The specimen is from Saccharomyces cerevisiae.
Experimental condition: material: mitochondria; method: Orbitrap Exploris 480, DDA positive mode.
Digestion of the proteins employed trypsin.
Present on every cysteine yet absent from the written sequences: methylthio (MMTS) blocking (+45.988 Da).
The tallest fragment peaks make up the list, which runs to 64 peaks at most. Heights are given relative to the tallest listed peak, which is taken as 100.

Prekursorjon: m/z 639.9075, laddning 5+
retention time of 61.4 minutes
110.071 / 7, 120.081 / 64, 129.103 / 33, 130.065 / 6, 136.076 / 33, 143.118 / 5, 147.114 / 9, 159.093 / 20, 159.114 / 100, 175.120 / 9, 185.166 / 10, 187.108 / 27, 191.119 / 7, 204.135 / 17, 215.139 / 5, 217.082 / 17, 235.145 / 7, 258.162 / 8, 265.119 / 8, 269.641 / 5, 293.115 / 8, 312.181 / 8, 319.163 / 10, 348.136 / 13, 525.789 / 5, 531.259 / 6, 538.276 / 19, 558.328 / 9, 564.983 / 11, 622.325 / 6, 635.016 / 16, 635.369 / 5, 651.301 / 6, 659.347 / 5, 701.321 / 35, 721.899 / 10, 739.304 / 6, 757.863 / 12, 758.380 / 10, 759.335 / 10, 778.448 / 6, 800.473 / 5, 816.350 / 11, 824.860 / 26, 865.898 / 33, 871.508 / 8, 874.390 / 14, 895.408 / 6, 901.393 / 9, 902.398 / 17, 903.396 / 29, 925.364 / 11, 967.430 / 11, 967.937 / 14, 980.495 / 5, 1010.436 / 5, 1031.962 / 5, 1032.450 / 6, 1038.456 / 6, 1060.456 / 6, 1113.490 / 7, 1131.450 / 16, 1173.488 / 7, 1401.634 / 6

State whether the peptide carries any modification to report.
No, there is none to report.

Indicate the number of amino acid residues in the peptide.
Residues: 27.

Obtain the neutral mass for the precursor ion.
Evaluating 5 × (m/z − 1.00728) gives 3194.501 Da.

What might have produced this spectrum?
1. VLKPGGTFAVYEWVMTDKYDENNPEHR (secure, 99%)

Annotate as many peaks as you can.
y1 (175.120); y2 (312.181); y4 (538.276); y4++ (269.641); y7 (895.408); y8 (1010.436); y9 (1173.488); y10++ (651.301); y12++ (759.335); y13++ (824.860); y14++ (874.390); y15++ (967.430); y16++ (1031.962); y17++ (1113.490); b8 (800.473); b9 (871.508); y13-NH3++ (816.350); b11-H2O++ (558.328); a2 (185.166); internal-PGGTFA (531.259); imm H (110.071); imm F (120.081); imm Y (136.076); imm W (159.093); y15++ iso1 (967.937)

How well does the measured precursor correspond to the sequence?
The error is -3.8 ppm, given a calculated m/z of 639.9099.

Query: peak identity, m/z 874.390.
m/z 874.390, ion y14++, the last 14 residues (VMTDKYDENNPEHR), charge 2+.